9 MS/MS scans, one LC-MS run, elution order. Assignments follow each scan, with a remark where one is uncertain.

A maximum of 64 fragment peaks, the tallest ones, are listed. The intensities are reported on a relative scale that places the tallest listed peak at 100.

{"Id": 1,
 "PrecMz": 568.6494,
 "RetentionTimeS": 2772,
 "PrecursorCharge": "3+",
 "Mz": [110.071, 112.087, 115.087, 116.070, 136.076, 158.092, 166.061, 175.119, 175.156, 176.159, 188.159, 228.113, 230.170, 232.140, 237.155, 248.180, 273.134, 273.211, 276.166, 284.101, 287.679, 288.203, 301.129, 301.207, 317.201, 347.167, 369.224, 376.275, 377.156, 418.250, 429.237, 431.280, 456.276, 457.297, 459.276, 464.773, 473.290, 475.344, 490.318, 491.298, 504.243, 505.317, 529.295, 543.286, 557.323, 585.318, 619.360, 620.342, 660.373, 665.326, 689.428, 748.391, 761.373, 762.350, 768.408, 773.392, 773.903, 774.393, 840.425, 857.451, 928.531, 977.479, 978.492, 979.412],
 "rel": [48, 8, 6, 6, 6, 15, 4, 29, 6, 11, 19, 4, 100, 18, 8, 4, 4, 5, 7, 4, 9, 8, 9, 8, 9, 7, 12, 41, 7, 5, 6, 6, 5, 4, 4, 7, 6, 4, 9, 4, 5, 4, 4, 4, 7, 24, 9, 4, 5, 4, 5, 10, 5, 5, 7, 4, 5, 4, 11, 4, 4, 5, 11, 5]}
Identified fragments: 112.087 Imm-R-NH3, 230.170 whole tag, 237.155 b2^2+, 317.201 b1, 376.275 y1, 429.237 b6^2+, 456.276 b2-NH3, 473.290 y2-NH3, 490.318 y2, 585.318 b3-NH3, 619.360 y3
Sequence: [TMT6plex]-SREPTGVEENK[TMT6plex] (firm)
Molecular formula: C66[13C]8H124N18[15N]2O25
Theoretical neutral mass: 1702.9256 Da
Matched intensity: 35%
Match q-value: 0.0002
Source protein: E3 ubiquitin-protein ligase RBBP6 (RBBP6, Q7Z6E9)

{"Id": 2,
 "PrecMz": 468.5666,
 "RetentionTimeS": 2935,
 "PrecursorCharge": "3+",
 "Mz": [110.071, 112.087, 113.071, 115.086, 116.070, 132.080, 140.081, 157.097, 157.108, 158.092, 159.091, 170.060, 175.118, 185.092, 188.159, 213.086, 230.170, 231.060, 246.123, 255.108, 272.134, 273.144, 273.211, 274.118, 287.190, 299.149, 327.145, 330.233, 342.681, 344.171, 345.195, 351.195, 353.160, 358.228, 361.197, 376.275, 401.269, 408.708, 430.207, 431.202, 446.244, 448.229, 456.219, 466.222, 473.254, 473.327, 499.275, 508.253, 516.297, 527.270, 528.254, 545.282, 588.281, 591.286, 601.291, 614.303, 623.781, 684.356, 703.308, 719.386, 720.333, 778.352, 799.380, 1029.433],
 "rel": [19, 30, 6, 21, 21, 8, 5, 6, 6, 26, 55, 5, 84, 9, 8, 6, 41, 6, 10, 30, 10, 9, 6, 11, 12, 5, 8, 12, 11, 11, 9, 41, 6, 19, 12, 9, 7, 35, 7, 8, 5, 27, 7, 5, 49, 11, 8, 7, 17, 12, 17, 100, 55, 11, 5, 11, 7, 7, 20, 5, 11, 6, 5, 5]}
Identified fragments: 112.087 Imm-R-NH3, 157.097 int PS-CO, 157.108 y1-H2O, 158.092 y1-NH3, 159.091 Imm-W, 175.118 y1, 185.092 int PS, 230.170 whole tag, 231.060 int DD, 246.123 int SW-CO, 272.134 int DR, 273.144 y4^2+, 274.118 int SW, 287.190 b1, 330.233 a2, 342.681 y5-NH3^2+, 344.171 y2-NH3, 351.195 y5^2+, 358.228 b2, 361.197 y2, 408.708 y6^2+, 430.207 b6^2+, 431.202 y3-NH3, 448.229 y3, 456.219 int DRPS, 466.222 y7^2+, 473.254 b3, 527.270 y4-H2O, 528.254 y4-NH3, 545.282 y4, 588.281 b4, 684.356 y5-NH3, 703.308 b5, 799.380 y6-NH3, 1029.433 y8-NH3
Sequence: [TMT6plex]-GADDDRPSWR (firm)
Molecular formula: C56[13C]4H91N18[15N]O20
Theoretical neutral mass: 1402.6792 Da
Matched intensity: 73%
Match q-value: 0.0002
Source protein: Eukaryotic translation initiation factor 3 subunit A (EIF3A, Q14152)

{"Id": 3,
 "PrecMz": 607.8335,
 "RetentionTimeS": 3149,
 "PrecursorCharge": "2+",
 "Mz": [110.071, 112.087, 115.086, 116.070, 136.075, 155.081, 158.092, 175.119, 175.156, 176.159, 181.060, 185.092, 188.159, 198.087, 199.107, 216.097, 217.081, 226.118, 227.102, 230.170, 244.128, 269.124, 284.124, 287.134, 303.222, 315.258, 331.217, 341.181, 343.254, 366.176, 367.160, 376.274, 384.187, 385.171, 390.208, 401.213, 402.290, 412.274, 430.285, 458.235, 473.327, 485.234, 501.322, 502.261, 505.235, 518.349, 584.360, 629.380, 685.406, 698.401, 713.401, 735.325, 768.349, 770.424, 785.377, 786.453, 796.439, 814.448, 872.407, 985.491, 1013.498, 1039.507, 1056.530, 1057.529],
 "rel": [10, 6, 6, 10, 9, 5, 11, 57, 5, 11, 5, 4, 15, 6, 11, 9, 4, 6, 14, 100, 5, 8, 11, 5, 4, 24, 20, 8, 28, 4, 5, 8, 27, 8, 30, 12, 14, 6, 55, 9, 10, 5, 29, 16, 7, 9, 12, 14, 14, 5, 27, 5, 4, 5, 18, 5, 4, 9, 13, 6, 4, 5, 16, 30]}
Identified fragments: 112.087 Imm-R-NH3, 158.092 y1-NH3, 175.119 y1, 230.170 whole tag, 284.124 int PGE, 287.134 y2-NH3, 315.258 a1, 343.254 b1, 384.187 y3-NH3, 385.171 int PGET, 401.213 y3, 402.290 a2, 412.274 b2-H2O, 430.285 b2, 485.234 y4-NH3, 502.261 y4, 584.360 b4, 685.406 a5, 713.401 b5, 768.349 y7-NH3, 785.377 y7, 786.453 a6, 796.439 b6-H2O, 814.448 b6, 872.407 y8
Sequence: [TMT6plex]-LSPGETPER (firm)
Molecular formula: C49[13C]4H88N13[15N]O18
Theoretical neutral mass: 1213.6506 Da
Matched intensity: 57%
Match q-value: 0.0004
Source protein: Phostensin (PPP1R18, Q6NYC8)

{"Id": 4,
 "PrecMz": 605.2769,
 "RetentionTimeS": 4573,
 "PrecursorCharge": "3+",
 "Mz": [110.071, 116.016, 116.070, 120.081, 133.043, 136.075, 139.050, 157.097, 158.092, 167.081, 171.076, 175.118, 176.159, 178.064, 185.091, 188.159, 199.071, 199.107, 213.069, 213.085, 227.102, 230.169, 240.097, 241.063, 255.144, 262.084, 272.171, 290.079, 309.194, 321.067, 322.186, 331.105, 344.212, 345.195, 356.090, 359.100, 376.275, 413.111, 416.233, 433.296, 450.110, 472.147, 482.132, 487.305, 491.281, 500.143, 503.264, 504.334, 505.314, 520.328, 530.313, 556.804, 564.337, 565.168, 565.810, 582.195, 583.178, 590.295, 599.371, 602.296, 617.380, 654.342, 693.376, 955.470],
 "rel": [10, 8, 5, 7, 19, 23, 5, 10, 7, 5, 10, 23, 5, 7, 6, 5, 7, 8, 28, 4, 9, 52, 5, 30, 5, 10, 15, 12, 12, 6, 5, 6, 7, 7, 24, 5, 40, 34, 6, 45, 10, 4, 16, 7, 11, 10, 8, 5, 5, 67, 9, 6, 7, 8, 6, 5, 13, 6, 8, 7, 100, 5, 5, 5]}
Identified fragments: 120.081 Imm-F, 133.043 Imm-C(cam), 158.092 y1-NH3, 175.118 y1, 230.169 whole tag, 322.186 y2, 345.195 b1, 416.233 b2, 503.264 b3, 590.295 b4
Sequence: [TMT6plex]-DASSC[Carbamidomethyl]QEQLDEFR (good)
Molecular formula: C71[13C]4H117N20[15N]O29S
Theoretical neutral mass: 1812.8151 Da
Matched intensity: 16%
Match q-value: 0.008
Source protein: Microtubule-actin cross-linking factor 1, isoforms 1/2/3/4/5 (MACF1, Q9UPN3)

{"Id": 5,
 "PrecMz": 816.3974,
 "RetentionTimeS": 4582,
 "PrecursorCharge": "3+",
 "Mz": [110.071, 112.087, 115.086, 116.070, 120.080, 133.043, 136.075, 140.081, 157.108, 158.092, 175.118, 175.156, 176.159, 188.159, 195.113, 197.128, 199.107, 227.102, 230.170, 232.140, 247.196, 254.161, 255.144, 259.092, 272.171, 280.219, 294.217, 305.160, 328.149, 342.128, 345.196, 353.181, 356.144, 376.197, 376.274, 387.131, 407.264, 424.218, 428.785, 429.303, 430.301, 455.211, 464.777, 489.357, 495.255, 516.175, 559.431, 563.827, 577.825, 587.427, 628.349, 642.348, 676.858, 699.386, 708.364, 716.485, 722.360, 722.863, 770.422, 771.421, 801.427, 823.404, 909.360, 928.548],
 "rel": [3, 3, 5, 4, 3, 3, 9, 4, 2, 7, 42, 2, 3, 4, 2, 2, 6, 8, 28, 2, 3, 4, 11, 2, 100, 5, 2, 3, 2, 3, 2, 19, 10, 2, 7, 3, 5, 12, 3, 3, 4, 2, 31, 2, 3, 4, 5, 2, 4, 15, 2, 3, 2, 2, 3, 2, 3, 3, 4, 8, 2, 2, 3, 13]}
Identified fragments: 112.087 Imm-R-NH3, 133.043 Imm-C(cam), 136.075 Imm-Y, 157.108 y1-H2O, 158.092 y1-NH3, 175.118 y1, 199.107 int PE-CO, 227.102 int PE, 230.170 whole tag, 254.161 y2-H2O, 255.144 y2-NH3, 259.092 int EE, 272.171 y2, 294.217 b1^2+, 342.128 int PED, 356.144 int PEE, 387.131 int EC[Carbamidomethyl]P, 407.264 b3^2+, 455.211 int PEEV, 464.777 b4^2+, 516.175 int PEEC[Carbamidomethyl], 559.431 a1, 577.825 b6^2+, 587.427 b1, 642.348 b7^2+, 722.360 b8^2+, 722.863 b8^2+ isotope, 928.548 b4
Sequence: [TMT6plex]-K[TMT6plex]PEDPEEC[Carbamidomethyl]PEEVYDPR (firm)
Molecular formula: C100[13C]8H165N23[15N]2O37S
Theoretical neutral mass: 2446.1728 Da
Matched intensity: 71%
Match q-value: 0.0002
Source protein: PSME3-interacting protein (PSME3IP1, Q9GZU8)

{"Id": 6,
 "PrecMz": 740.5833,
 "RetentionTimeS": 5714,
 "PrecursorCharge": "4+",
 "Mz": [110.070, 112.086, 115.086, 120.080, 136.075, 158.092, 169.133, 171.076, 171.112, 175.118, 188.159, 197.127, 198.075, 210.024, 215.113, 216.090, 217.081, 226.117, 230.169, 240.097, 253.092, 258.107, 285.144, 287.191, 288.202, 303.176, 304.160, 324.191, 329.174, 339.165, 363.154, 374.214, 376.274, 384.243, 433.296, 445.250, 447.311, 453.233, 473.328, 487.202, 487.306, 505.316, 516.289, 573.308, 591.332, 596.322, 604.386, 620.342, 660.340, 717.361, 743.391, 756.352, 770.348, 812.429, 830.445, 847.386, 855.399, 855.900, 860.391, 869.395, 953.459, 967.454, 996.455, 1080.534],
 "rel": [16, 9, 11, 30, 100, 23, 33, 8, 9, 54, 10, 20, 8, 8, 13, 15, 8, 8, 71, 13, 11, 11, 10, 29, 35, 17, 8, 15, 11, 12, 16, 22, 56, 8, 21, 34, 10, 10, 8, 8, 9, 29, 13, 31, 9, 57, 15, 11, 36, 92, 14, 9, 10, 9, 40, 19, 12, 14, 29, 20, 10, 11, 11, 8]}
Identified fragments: 112.086 Imm-R-NH3, 120.080 Imm-F, 158.092 y1-NH3, 175.118 y1, 215.113 y2-NH3, 230.169 whole tag, 287.191 b1, 303.176 y3, 374.214 y4, 384.243 b2, 445.250 y5, 516.289 y6, 573.308 y7, 596.322 b4, 660.340 y8, 717.361 y9, 743.391 b5, 830.445 y10
Sequence: [TMT6plex]-GPPDFS[Phospho]SDEEREPT[Phospho]PVLGSGAAAAGR (tentative); [TMT6plex]-GPPDFSS[Phospho]DEEREPT[Phospho]PVLGSGAAAAGR (speculative); [TMT6plex]-GPPDFS[Phospho]S[Phospho]DEEREPTPVLGSGAAAAGR (speculative)
Same sequence; the site is what is uncertain.
Source protein: Lamina-associated polypeptide 2, isoform alpha (TMPO, P42166)

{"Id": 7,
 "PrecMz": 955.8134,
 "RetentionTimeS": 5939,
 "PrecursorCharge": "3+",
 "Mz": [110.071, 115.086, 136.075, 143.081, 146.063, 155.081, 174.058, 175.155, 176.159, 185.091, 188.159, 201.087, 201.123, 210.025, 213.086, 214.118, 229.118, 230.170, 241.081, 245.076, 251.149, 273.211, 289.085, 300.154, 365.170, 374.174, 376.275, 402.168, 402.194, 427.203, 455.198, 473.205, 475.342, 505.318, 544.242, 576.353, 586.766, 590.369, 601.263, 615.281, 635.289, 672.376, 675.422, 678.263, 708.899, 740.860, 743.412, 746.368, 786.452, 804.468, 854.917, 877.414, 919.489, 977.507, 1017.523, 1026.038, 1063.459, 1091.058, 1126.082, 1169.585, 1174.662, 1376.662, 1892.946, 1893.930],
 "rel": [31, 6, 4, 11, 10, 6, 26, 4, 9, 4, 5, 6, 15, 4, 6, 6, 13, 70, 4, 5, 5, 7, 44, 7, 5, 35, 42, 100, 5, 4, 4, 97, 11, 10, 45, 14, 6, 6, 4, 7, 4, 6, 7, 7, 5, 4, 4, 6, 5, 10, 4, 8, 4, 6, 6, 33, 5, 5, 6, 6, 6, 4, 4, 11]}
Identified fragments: 110.071 Imm-H, 115.086 int AA-CO, 143.081 int AA, 146.063 a1, 155.081 int PG, 174.058 b1, 201.087 int AE, 201.123 int DL-CO, 214.118 int AAA, 229.118 int DL, 230.170 whole tag, 245.076 int DE, 251.149 int HL, 289.085 b2, 300.154 int DLA, 374.174 a3, 376.275 y1, 402.168 b3, 455.198 b4-H2O, 473.205 b4, 505.318 y2, 544.242 b5, 576.353 y3, 615.281 b6, 675.422 y4, 708.899 y10^2+, 786.452 y5-H2O, 804.468 y5, 919.489 y6, 977.507 y16^2+, 1017.523 y17-NH3^2+, 1026.038 y17^2+, 1126.082 y19^2+, 1174.662 y8
Sequence: [Acetyl]-MDLAAAAEPGAGSQHLEVRDEVAEK[TMT6plex] (firm)
Molecular formula: C118[13C]4H198N33[15N]O43S
Theoretical neutral mass: 2864.4177 Da
Matched intensity: 81%
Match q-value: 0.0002
Source protein: DNA replication licensing factor MCM6 (MCM6, Q14566)

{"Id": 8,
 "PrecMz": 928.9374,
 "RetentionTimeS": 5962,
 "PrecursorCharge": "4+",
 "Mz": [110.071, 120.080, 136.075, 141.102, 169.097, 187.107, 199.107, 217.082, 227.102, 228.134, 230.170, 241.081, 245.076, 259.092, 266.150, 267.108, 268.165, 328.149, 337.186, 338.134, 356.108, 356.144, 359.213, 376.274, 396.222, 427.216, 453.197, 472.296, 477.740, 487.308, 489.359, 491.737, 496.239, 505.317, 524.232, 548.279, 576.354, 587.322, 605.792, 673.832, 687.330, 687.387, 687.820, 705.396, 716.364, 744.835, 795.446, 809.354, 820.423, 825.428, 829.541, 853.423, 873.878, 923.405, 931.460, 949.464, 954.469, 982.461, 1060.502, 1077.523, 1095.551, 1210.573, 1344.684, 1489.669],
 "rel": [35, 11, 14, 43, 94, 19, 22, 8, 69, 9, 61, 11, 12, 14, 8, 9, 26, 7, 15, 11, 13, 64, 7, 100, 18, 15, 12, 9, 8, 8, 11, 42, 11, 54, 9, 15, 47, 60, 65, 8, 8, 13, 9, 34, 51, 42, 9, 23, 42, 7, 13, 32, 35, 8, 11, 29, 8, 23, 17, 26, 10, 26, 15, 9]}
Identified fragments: 110.071 Imm-H, 136.075 Imm-Y, 141.102 int PA-CO, 169.097 int PA, 199.107 int PE-CO, 217.082 int DE-CO, 227.102 int PE, 228.134 int VQ, 230.170 whole tag, 241.081 int EE-H2O, 245.076 int DE, 259.092 int EE, 266.150 int PAP, 267.108 int EH, 268.165 int PAV, 337.186 int PAPA, 338.134 int PEE-H2O, 356.144 int PEE, 359.213 b1, 376.274 y1, 396.222 int PAVQ, 427.216 b5^2+, 453.197 int PEEP, 472.296 b2, 487.308 y2-H2O, 491.737 b6^2+, 505.317 y2, 524.232 int PEEPA, 548.279 b7^2+, 576.354 y3, 587.322 b3, 605.792 b8^2+, 687.330 b9^2+, 687.387 y4-H2O, 705.396 y4, 716.364 b4, 744.835 b10^2+, 809.354 b11^2+, 820.423 y5, 825.428 a5, 853.423 b5, 873.878 b12^2+, 923.405 b13^2+, 931.460 y6-H2O, 949.464 y6, 954.469 a6, 982.461 b6, 1060.502 y7-NH3, 1077.523 y7, 1095.551 b7, 1210.573 b8, 1344.684 y10
Sequence: [TMT6plex]-ELDEHELDYDEEVPEEPAPAVQEDEAEK[TMT6plex] (firm)
Molecular formula: C154[13C]8H244N34[15N]2O63
Theoretical neutral mass: 3711.7205 Da
Matched intensity: 92%
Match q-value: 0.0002
Source protein: Zinc finger CCCH domain-containing protein 18 (ZC3H18, Q86VM9)

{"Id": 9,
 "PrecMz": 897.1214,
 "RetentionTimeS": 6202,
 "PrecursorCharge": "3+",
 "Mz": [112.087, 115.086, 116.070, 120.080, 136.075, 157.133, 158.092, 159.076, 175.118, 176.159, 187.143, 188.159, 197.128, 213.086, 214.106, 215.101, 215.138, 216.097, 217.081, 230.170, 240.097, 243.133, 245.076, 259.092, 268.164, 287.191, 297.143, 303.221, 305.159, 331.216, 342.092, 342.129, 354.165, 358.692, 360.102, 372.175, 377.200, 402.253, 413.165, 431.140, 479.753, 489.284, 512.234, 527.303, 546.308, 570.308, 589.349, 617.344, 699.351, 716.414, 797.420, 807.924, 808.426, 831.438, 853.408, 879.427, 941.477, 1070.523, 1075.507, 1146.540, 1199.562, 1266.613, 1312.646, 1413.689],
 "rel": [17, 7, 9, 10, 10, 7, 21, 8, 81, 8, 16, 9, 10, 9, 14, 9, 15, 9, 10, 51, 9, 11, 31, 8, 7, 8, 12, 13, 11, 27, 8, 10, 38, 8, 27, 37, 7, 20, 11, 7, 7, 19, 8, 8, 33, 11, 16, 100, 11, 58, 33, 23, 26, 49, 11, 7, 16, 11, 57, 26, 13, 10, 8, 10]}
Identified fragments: 112.087 Imm-R-NH3, 158.092 y1-NH3, 159.076 int AS, 175.118 y1, 187.143 int LT-CO, 197.128 int LT-H2O, 215.101 int VD, 215.138 int LT, 216.097 int ASG, 217.081 int DE-CO, 230.170 whole tag, 243.133 int LE, 245.076 int DE, 259.092 int EE, 303.221 a1, 331.216 b1, 342.092 int DED-H2O, 354.165 int LEE-H2O, 358.692 y5^2+, 360.102 int DED, 372.175 int LEE, 402.253 b2, 431.140 int DEDA, 479.753 y7^2+, 489.284 b3, 546.308 b4, 570.308 y4-NH3, 589.349 a5, 617.344 b5, 699.351 y5-NH3, 716.414 b6, 807.924 y13^2+, 808.426 y13^2+ isotope, 831.438 b7, 941.477 y7-NH3, 1070.523 y8-NH3, 1075.507 b9, 1146.540 b10, 1199.562 y9-NH3, 1312.646 y10-NH3, 1413.689 y11-NH3
Sequence: [TMT6plex]-TASGAVDEDALTLEELEEQQRR (firm)
Molecular formula: C108[13C]4H186N31[15N]O44
Theoretical neutral mass: 2688.3405 Da
Matched intensity: 81%
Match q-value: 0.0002
Source protein: Zinc finger CCHC domain-containing protein 8 (ZCCHC8, Q6NZY4)

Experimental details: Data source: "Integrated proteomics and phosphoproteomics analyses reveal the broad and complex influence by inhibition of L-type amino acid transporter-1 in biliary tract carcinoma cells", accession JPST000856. The sample was prepared from Homo sapiens. The sample: strain: KKU-213; material: biliary tract cancer cells; extract: whole proteome. The proteins underwent trypsin digestion. Acquired on Q Exactive.